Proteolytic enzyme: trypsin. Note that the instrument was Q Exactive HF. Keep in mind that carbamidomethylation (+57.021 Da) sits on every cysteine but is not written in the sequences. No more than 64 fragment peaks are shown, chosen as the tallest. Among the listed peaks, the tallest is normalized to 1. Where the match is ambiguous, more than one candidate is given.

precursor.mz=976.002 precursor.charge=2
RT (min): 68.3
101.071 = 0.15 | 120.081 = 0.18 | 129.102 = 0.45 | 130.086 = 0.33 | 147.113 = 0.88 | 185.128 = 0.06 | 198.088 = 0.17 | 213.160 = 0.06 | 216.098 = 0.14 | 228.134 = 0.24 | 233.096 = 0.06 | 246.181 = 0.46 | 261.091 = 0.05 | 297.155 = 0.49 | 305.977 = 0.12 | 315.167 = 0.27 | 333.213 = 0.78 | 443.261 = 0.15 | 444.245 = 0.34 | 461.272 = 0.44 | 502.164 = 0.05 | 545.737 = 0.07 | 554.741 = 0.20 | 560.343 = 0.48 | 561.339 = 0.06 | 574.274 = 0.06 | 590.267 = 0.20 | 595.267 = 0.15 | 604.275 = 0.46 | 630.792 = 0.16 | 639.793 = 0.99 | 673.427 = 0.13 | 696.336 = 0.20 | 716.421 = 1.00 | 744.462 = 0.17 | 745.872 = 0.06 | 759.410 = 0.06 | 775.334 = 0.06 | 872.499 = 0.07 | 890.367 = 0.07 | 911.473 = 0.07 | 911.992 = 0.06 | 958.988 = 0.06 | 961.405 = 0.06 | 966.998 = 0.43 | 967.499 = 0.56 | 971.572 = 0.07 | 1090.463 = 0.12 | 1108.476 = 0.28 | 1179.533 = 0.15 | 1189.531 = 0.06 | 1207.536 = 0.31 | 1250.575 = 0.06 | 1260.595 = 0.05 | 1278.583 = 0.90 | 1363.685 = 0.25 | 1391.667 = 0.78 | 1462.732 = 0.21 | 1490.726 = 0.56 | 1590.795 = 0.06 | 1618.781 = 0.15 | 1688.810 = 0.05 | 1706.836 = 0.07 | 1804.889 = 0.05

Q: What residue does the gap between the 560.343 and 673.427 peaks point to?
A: The residue matching the gap of 113.084 is leucine or isoleucine (L/I), residue mass 113.084.

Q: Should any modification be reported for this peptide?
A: No, there is none to report.

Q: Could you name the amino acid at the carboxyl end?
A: K = lysine.

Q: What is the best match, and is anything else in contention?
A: EMSGDVRDAFVAIVQSVK
Chance of being right: 99%

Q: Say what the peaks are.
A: {"147.113": "y1", "246.181": "y2", "333.213": "y3", "461.272": "y4", "560.343": "y5", "673.427": "y6", "744.462": "y7", "716.421": "y13++", "911.473": "y17++", "261.091": "b2", "775.334": "b7", "890.367": "b8", "961.405": "b9", "1108.476": "b10", "554.741": "b10++", "1207.536": "b11", "604.275": "b11++", "1278.583": "b12", "639.793": "b12++", "1391.667": "b13", "696.336": "b13++", "1490.726": "b14", "745.872": "b14++", "1618.781": "b15", "1804.889": "b17", "129.102": "y1-H2O", "130.086": "y1-NH3", "443.261": "y4-H2O", "444.245": "y4-NH3", "502.164": "b5-H2O", "1090.463": "b10-H2O", "545.737": "b10-H2O++", "1189.531": "b11-H2O", "595.267": "b11-H2O++", "630.792": "b12-H2O++", "1688.810": "b16-NH3", "233.096": "a2", "1462.732": "a14", "1590.795": "a15", "966.998": "precursor-H2O++", "967.499": "precursor-NH3++", "185.128": "int(AI)", "198.088": "int(QS-H2O)", "213.160": "int(IV)", "216.098": "int(QS)", "228.134": "int(VQ)", "297.155": "int(VQS-H2O)", "315.167": "int(VQS)", "101.071": "Imm-Q", "120.081": "Imm-F"}

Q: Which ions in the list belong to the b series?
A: b2, b7, b8, b9, b10, b11, b12, b13, b14, b15 and b17.

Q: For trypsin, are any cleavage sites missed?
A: missed=1; after R7.

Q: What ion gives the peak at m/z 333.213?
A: The peak at m/z 333.213 comes from y3, that is, the last 3 residues (SVK), charge 1+.